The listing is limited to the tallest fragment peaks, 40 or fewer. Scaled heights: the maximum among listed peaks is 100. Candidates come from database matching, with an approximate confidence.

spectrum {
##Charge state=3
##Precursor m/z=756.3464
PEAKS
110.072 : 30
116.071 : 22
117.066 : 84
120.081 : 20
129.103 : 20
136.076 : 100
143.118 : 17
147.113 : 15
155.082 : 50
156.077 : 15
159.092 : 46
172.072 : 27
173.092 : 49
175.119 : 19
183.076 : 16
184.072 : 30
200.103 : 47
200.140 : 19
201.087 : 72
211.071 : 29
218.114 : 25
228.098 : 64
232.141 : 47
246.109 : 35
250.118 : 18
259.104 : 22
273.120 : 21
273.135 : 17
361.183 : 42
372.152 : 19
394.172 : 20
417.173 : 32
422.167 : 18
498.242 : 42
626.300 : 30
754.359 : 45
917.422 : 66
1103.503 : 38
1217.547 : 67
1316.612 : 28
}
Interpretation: (cam)-STGNIGSNYVNWYQQHEGR 75%
Precursor neutral mass: 2266.017 Da
Ions assigned: y1 = 175.12, y2 = 232.14, y3 = 361.18, y4 = 498.24, y5 = 626.30, y6 = 754.36, y7 = 917.42, y8 = 1103.50, y9 = 1217.55, y10 = 1316.61, b2 = 246.11, b4 = 417.17, b2-H2O = 228.10, a1 = 117.07, a2 = 218.11, int(GN) = 172.07, int(GSN) = 259.10, int(TGN) = 273.12, int(GSNY) = 422.17, immonium H = 110.07, immonium Y = 136.08, immonium W = 159.09

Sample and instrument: The specimen is from Rattus norvegicus. Sample conditions: method: nanoLC-MS/MS, data-dependent acquisition, label-free. The proteins underwent trypsin digestion.